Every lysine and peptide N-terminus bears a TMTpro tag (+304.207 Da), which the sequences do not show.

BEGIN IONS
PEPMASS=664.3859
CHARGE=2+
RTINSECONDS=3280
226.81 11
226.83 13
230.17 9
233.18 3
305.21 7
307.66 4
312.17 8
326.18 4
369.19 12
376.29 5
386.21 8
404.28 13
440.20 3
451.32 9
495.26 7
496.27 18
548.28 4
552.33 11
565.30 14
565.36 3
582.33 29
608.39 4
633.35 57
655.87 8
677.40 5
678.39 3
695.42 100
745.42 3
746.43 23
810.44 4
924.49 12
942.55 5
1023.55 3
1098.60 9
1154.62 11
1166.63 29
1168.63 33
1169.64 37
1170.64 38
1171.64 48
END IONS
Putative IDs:
#1 VNDIPVGPGR | confident, 99%
Mods: only the fixed ones
Chemical formula: C52[13C]7H99N15[15N]2O17
Calculated mass: 1326.7580 Da
Error: -0.6 ppm
Intensity explained: 49%
Bonds covered: 5 of 9
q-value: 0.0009
Protein's organism: Bdellovibrio bacteriovorus
Interpreted peaks:
  305.21 cleaved tag
  312.17 y3-NH3
  369.19 y4-NH3
  376.29 a1
  386.21 y4
  404.28 b1
  565.30 y6-NH3
  582.33 y6
  633.35 b3
  655.87 precursor-NH3 2+
  678.39 y7-NH3
  695.42 y7
  746.43 b4
  810.44 y8
  924.49 y9
  942.55 b6

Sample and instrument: The sample was taken from Bdellovibrio bacteriovorus HD100. Recorded for this sample: strain: HD100 and K-12 MG1655; material: cell pellet; genotype: wild type; medium: Ca/HEPES buffer. The digest was prepared with trypsin. Data were collected on Orbitrap Fusion Lumos.